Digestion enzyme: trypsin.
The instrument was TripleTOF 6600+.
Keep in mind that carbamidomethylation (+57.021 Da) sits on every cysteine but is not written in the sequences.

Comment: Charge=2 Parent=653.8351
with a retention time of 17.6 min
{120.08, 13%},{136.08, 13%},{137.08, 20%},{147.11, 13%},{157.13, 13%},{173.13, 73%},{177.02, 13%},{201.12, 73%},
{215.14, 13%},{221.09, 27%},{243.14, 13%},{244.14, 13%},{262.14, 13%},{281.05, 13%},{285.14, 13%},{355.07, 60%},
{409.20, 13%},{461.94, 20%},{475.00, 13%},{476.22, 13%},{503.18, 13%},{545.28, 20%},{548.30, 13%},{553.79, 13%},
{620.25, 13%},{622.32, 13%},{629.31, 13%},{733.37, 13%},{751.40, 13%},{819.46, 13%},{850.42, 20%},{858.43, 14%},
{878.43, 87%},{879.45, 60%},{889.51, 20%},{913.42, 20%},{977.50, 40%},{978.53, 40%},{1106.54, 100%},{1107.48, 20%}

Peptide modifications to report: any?
No.

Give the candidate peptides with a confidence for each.
TVEVGAQNVFDK, probability 99%

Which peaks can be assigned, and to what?
y10 (1106.54) | y8 (878.43) | a2 (173.13) | b2 (201.12) | y9 (977.50) | imm F (120.08) | y2 (262.14) | y3 (409.20) | y10++ (553.79) | y5 (622.32)

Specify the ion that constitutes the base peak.
The peak at m/z 1106.54 is assigned to y10, which represents the last 10 residues (EVGAQNVFDK), charge 1+.

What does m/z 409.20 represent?
The peak at m/z 409.20 is assigned to y3, which represents the last 3 residues (FDK), charge 1+.

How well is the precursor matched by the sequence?
The calculated value is m/z 653.8355, and the resulting error is -0.6 ppm.

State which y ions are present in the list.
y2, y3, y5, y8, y9 and y10.